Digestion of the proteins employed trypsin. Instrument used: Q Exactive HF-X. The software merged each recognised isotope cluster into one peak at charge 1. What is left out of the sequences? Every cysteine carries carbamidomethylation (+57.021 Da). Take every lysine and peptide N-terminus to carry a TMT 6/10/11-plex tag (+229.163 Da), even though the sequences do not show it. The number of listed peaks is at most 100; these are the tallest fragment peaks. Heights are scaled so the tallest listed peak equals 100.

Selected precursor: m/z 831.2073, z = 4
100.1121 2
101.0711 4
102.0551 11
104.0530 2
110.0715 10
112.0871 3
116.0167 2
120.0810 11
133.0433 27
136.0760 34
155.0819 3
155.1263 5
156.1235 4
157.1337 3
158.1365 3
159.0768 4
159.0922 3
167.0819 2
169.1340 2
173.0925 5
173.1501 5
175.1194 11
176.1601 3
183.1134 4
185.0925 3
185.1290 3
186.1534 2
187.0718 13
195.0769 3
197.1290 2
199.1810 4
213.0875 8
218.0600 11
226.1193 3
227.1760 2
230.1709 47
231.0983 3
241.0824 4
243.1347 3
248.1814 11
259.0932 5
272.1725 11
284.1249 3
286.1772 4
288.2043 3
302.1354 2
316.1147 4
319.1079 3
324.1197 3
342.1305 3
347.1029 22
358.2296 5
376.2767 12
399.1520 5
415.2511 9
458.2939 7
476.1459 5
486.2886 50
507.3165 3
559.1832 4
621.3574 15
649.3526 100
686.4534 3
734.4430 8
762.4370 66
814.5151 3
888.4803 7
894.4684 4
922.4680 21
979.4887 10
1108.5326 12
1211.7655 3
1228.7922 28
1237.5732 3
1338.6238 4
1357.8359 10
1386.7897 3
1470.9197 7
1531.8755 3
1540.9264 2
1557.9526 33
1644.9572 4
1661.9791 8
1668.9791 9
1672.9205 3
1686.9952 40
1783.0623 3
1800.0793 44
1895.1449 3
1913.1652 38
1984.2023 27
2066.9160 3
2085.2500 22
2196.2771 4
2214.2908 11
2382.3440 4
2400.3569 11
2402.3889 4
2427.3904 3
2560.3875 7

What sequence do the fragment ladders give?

A precursor at m/z 831.2073 with charge 4+ means a neutral mass of 3320.800 Da.

Here is the y series, read from the C-terminus and starting from water plus a proton (19.018):
y1 175.1194: +156.1016 = R
y2 272.1725: +97.0531 = P
y4 686.4534: +414.2809 = possibly G + K(+229.16) (order not shown)
y5 814.5151: +128.0617 = Q
y7 1228.7922: +414.2771 = possibly G + K(+229.16) (order not shown)
y8 1357.8359: +129.0437 = E
y9 1470.9197: +113.0838 = L/I
y10 1557.9526: +87.0329 = S
y11 1686.9952: +129.0426 = E
y12 1800.0793: +113.0841 = L/I
y13 1913.1652: +113.0859 = L/I
y14 1984.2023: +71.0371 = A
y15 2085.2500: +101.0477 = T
y16 2214.2908: +129.0408 = E
y 2400.3569: +186.0661 = possibly W, or A + D, or E + G (order not shown)
y 2560.3875: +160.0306 = C(+57.02)
Spacing between the final y ion and MH+: 761.42 = a stretch that the mass alone does not identify

b ladder (N-terminus first), start = proton (1.007):
b 358.2296: +357.2223 = possibly Q, or A + G, after taking off the terminal +229.16 (order not shown)
b 415.2511: +57.0215 = G
b 486.2886: +71.0375 = A
b 649.3526: +163.0640 = Y
b 762.4370: +113.0844 = L/I
b 922.4680: +160.0310 = C(+57.02)
b 979.4887: +57.0207 = G
b 1108.5326: +129.0439 = E
b 1237.5732: +129.0406 = E
b 1338.6238: +101.0506 = T

Reading, N- to C-terminus: [357.2223 Da]GAYLCGEETALLESLE[414.2771 Da]Q[414.2809 Da]PR (unresolved stretches are given as masses). L = Leu or Ile.

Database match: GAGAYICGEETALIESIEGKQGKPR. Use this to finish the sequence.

357.2223 = (+229.16)-GA (calculated 357.222)
414.2771 = GK(+229.16) (calculated 414.279)
414.2809 = GK(+229.16) (calculated 414.279)
Total: 3320.801 Da calculated, 3320.800 Da from the precursor.

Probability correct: 0.99
Peaks accounted for: 175.1194 [y1]; 272.1725 [y2]; 686.4534 [y4]; 814.5151 [y5]; 1228.7922 [y7]; 1357.8359 [y8]; 1470.9197 [y9]; 1557.9526 [y10]; 1686.9952 [y11]; 1800.0793 [y12]; 1913.1652 [y13]; 1984.2023 [y14]; 2085.2500 [y15]; 2214.2908 [y16]; 2400.3569 [y18]; 2560.3875 [y19]; 358.2296 [b2]; 415.2511 [b3]; 486.2886 [b4]; 649.3526 [b5]; 762.4370 [b6]; 922.4680 [b7]; 979.4887 [b8]; 1108.5326 [b9]; 1237.5732 [b10]; 1338.6238 [b11]; 1211.7655 [y7-NH3]; 1540.9264 [y10-NH3]; 1668.9791 [y11-H2O]; 1783.0623 [y12-NH3]; 1895.1449 [y13-H2O]; 2196.2771 [y16-H2O]; 2382.3440 [y18-H2O]; 458.2939 [a4]; 621.3574 [a5]; 734.4430 [a6]; 894.4684 [a7]; 155.0819 [TA-H2O internal]; 157.1337 [AL-CO internal]; 159.0768 [GE-CO internal]; 173.0925 [TA internal]; 185.1290 [AL internal]; 187.0718 [GE internal]; 199.1810 [LI-CO internal]; 213.0875 [ET-H2O internal]; 218.0600 [CG internal]; 227.1760 [LI internal]; 231.0983 [ET internal]; 241.0824 [EE-H2O internal]; 243.1347 [IE internal]; 259.0932 [EE internal]; 284.1249 [ETA-H2O internal]; 286.1772 [TAL internal]; 302.1354 [ETA internal]; 316.1147 [GEE internal]; 347.1029 [CGE internal]; 476.1459 [CGEE internal]; 101.0711 [imm Q]; 102.0551 [imm E]; 112.0871 [imm R-NH3]; 133.0433 [imm C(cam)]; 136.0760 [imm Y]; 230.1709 [cleaved tag]